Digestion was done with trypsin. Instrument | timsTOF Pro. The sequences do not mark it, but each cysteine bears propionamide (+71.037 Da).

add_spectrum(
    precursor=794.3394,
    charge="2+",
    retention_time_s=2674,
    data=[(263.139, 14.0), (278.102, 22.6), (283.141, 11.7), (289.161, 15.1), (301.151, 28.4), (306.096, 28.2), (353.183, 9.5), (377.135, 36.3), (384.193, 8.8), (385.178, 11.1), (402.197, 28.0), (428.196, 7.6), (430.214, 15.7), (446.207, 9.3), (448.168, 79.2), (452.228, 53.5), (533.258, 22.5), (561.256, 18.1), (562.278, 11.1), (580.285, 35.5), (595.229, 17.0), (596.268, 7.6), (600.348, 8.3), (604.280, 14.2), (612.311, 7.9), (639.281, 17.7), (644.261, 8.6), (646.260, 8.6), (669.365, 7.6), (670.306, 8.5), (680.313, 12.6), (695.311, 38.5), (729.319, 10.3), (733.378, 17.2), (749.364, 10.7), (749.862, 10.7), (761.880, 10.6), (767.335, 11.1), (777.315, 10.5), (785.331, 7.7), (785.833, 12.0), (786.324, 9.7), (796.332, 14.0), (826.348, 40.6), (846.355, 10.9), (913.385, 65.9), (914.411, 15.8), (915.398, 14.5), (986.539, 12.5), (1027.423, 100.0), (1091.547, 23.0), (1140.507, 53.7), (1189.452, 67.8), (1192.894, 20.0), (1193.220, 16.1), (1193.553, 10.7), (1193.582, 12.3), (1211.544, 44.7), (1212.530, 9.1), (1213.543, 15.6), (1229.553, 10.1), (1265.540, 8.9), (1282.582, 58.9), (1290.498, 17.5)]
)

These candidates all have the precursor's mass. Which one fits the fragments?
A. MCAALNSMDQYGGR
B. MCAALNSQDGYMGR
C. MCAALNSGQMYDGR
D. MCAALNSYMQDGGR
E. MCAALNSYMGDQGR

Choice A (MCAALNSMDQYGGR).

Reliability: 99%
Peaks accounted for:
  1027.423 y9
  448.168 b4
  913.385 y8
  1282.582 y12
  1140.507 y10
  452.228 y4
  1211.544 y11
  826.348 y7
  695.311 y6
  377.135 b3
  580.285 y5
  306.096 b2
  278.102 a2
  533.258 a5
  561.256 b5
  430.214 CAAL internal
  289.161 y3
  785.833 prec-17^2+
  1193.553 y11-18
  446.207 LNSM internal
  1265.540 y12-17
  785.331 prec-18^2+